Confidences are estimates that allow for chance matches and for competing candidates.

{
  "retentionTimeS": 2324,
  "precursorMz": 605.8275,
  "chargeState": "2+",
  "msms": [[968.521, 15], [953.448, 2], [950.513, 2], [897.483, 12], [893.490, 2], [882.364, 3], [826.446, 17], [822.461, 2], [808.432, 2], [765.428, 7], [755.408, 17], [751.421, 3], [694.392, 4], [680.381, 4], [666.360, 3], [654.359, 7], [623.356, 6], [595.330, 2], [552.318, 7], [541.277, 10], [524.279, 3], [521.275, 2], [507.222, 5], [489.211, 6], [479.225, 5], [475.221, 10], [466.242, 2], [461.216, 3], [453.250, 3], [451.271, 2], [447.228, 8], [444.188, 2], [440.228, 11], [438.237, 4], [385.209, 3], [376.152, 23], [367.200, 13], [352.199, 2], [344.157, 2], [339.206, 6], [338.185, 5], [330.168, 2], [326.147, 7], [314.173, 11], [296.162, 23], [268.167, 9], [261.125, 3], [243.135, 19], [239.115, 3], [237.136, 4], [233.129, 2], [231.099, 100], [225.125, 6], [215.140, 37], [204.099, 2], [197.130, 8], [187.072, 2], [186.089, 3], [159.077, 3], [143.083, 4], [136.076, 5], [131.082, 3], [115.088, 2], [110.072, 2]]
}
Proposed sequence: ELAAATLTHVQG
Certainty: 99%
Mods: none
Formula: C52H87N15O18
Monoisotopic mass: 1209.6354 Da
Error: +4.2 ppm
Matched intensity: 48%
Bonds covered: 8 of 11
From protein: ADP-ribosylation factor-like protein 4D (ARL4D, P49703)
Residues: 156-167
Order not fixed by the main ion series: E1-L2, H9-V10, Q11-G12
Peak identities: immonium H (110.072); internal-AA-CO (115.088); internal-AA (143.083); y2-H2O (186.089); y2-NH3 (187.072); y2 (204.099); a2 (215.140); b2-H2O (225.125); internal-HV (237.136); internal-TH (239.115); b2 (243.135); b3-H2O (296.162); b3 (314.173); internal-THV (338.185); internal-LTH (352.199); b4-H2O (367.200); b4 (385.209); b5-H2O (438.237); y4 (440.228); internal-LTHV (451.271); internal-TLTH (453.250); internal-THVQ (466.242); y5 (541.277); y6 (654.359); y7 (755.408); y8-H2O (808.432); y8 (826.446); y9 (897.483); y10-H2O (950.513); y10 (968.521)

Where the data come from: Sample from Homo sapiens. Which fragmentation method? HCD.